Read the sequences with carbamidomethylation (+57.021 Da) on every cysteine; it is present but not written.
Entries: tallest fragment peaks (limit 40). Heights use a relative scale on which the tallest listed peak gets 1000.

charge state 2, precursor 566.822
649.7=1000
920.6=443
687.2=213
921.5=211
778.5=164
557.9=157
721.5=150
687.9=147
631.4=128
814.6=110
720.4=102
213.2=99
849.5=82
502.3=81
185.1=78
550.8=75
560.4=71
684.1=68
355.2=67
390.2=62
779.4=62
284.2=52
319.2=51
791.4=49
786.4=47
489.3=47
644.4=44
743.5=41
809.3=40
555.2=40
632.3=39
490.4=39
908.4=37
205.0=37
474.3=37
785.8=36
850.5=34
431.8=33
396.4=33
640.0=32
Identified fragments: 319.2 (y3 +GDK), 390.2 (y4 +A), 489.3 (y5 +V), 560.4 (y6 +A), 631.4 (y7 +A), 778.5 (y8 +F), 849.5 (y9 +A), 920.6 (y10 +A), 213.2 (b2 +LV), 284.2 (b3 +A), 355.2 (b4 +A), 502.3 (b5 +F), 644.4 (b7 +AA), 743.5 (b8 +V), 814.6 (b9 +A), 185.1 (a2), 474.3 (a5), 557.9 (precursor-H2O^2), 632.3 (y7+i), 779.4 (y8+i), 850.5 (y9+i), 921.5 (y10+i)
Peptide matches:
1. LVAAFAAVAGDK | high
Calculated mass: 1131.6288 Da | Share of listed intensity explained: 50% | Bond coverage: 8 of 11 | Taxon: Chlamydomonas reinhardtii

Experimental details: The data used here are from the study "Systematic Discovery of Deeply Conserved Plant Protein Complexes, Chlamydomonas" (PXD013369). The sample comes from Chlamydomonas reinhardtii. Cleavage enzyme: trypsin. Fragment m/z values are accurate only to about 0.5.